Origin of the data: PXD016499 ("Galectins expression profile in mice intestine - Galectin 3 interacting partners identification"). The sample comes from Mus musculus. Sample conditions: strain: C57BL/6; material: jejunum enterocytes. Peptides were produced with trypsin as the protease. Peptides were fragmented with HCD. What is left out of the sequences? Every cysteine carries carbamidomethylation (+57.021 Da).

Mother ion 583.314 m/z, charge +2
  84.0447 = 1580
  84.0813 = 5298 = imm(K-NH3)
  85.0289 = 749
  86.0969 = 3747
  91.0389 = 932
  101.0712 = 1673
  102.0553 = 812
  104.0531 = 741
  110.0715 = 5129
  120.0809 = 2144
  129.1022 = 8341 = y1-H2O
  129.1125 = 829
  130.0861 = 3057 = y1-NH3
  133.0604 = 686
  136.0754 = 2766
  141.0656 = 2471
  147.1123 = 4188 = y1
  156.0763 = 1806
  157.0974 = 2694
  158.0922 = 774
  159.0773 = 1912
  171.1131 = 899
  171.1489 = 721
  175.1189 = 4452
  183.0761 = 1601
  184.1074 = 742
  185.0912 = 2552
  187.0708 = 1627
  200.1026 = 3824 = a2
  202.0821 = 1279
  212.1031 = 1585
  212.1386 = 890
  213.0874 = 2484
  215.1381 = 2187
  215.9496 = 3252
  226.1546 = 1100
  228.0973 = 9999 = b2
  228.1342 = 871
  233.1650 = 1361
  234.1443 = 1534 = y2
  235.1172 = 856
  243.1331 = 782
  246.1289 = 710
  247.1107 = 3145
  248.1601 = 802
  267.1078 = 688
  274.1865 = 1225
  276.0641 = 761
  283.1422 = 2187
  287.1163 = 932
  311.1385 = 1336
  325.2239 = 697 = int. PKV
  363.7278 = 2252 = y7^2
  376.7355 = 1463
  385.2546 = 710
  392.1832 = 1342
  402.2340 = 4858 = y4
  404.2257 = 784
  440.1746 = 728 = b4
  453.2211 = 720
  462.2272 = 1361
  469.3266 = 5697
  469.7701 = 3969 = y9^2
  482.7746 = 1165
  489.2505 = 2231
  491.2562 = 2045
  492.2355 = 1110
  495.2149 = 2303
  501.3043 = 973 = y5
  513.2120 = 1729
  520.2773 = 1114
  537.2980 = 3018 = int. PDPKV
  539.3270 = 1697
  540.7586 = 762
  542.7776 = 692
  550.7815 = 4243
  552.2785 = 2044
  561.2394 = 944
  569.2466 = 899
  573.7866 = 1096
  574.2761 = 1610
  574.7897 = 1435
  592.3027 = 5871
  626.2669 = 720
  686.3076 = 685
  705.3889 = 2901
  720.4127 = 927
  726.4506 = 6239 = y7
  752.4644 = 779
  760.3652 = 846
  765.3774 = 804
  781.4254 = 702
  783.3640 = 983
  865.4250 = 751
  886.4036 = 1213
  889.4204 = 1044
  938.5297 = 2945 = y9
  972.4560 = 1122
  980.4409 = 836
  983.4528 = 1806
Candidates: {"(+26)-SNPDPKVPASK": "85%"}
Modifications: an acetaldehyde adduct on the N-terminus
Monoisotopic mass: 1164.6139 Da
Explained intensity: 32%
Species: Mus musculus
Precursor neutral mass: 1164.613 Da
Residues the ladder does not order: S1-N2, P3-D4, P5-K6, P8-A9